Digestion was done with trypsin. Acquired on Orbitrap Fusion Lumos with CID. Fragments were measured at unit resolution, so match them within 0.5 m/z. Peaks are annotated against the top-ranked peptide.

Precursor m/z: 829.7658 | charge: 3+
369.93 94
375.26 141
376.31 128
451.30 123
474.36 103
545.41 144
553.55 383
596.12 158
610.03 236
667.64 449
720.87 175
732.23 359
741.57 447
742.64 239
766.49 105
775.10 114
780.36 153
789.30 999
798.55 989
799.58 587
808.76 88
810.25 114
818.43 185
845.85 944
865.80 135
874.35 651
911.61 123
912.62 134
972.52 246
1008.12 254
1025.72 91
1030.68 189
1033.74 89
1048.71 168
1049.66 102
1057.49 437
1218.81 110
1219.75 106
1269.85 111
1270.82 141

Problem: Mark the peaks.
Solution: y3 = 375.26 | y4 = 474.36 | y5 = 545.41 | y7 = 741.57 | y8 = 798.55 | y9 = 911.61 | y10 = 1025.72 | y12 = 1269.85 | y14++ = 720.87 | b4++ = 369.93 | b5++ = 451.30 | b7++ = 553.55 | b8 = 1218.81 | b8++ = 610.03 | b9++ = 667.64 | b10++ = 732.23 | b11++ = 789.30 | b12++ = 845.85 | b13++ = 874.35 | b17++ = 1057.49 | y7 M+1 = 742.64 | y8 M+1 = 799.58 | b8 M+1 = 1219.75

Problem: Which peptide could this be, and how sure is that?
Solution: (tmt)-EHQNYFGIDENLGPVAVSIR [secure, 99%]

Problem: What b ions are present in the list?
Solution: b4, b5, b7, b8, b9, b10, b11, b12, b13 and b17.

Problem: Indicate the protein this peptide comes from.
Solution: Signal-induced proliferation-associated 1-like protein 2 (SIPA1L2, Q9P2F8), residues 495 to 514.

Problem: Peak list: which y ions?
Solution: y3, y4, y5, y7, y8, y9, y10, y12 and y14.

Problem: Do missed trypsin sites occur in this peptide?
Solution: Zero missed sites.